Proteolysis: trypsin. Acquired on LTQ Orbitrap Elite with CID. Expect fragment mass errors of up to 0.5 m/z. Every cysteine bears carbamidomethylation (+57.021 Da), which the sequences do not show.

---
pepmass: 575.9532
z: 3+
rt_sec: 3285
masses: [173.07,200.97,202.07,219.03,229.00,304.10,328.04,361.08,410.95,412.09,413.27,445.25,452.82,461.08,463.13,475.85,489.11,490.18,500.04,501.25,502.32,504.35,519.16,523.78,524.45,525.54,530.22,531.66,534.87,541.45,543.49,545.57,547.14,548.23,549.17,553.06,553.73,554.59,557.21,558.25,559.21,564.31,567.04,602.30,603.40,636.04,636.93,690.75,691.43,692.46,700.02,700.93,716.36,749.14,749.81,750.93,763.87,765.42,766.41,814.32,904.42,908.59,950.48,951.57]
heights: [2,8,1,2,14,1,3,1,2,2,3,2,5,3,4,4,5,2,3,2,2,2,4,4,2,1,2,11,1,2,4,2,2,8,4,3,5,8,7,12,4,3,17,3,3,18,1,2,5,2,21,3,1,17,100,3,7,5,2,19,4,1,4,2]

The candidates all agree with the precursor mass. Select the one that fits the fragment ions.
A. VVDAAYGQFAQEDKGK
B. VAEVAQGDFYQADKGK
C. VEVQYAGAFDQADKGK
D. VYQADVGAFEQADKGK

VEVQYAGAFDQADKGK, labeled C. In terms of matched b and y ions, the counts are 6 for A, 2 for B, 11 for C and 3 for D.

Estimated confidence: secure
Fragment annotation:
229.00 b2+
328.04 b3+
531.66 b10-H2O++
602.30 b5-NH3+
636.04 y12++
700.02 y13++
749.81 y14++
814.32 y15++